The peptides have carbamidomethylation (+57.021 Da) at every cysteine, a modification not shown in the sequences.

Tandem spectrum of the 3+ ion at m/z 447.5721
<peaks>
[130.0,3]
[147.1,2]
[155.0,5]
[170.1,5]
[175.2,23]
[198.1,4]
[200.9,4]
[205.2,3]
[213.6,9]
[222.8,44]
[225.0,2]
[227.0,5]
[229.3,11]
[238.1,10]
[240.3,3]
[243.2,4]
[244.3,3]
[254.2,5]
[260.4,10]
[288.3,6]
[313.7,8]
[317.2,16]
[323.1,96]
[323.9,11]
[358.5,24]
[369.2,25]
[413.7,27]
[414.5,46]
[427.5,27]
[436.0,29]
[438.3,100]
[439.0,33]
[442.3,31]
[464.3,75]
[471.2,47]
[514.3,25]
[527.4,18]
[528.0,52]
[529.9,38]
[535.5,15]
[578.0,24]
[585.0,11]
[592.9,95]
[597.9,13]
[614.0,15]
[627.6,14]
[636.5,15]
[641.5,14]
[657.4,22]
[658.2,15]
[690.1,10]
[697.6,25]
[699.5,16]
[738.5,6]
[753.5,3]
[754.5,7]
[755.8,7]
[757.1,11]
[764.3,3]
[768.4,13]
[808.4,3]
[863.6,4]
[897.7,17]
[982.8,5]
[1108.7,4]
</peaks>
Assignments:
| m/z | ion |
|---|---|
| 175.2 | y1 |
| 222.8 | y3^2 |
| 288.3 | y2 |
| 323.1 | y5^2 |
| 414.5 | b4 |
| 436.0 | y7^2 |
| 464.3 | y8^2 |
| 471.2 | b5 |
| 527.4 | b10^2 |
| 592.9 | y11^2 |
| 627.6 | y5-NH3 |
| 697.6 | b7 |
| 768.4 | b8 |
| 897.7 | b9 |
Assignment: RGAEGPEAERLR
Reliability: 0.99
Other candidates: none
Mods: none; Elemental formula: C54H93N21O19; Theoretical neutral mass: 1339.6957 Da; Error: -0.9 ppm; Intensity explained: 43%; Neutral mass: 1339.694 Da; Residues whose order the peaks leave open: G2-E4, P6-E7

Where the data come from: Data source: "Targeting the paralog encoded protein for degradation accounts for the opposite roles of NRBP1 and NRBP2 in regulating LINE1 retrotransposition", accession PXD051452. The specimen is from Homo sapiens. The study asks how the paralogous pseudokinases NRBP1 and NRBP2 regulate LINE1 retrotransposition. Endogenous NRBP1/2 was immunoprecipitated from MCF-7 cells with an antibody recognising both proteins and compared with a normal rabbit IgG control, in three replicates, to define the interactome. Recorded for this sample: strain: MCF-7; material: cells; extract: immunoprecipitate, in-gel trypsin digest. Cleavage enzyme: trypsin. Fragment m/z values are accurate only to about 0.5.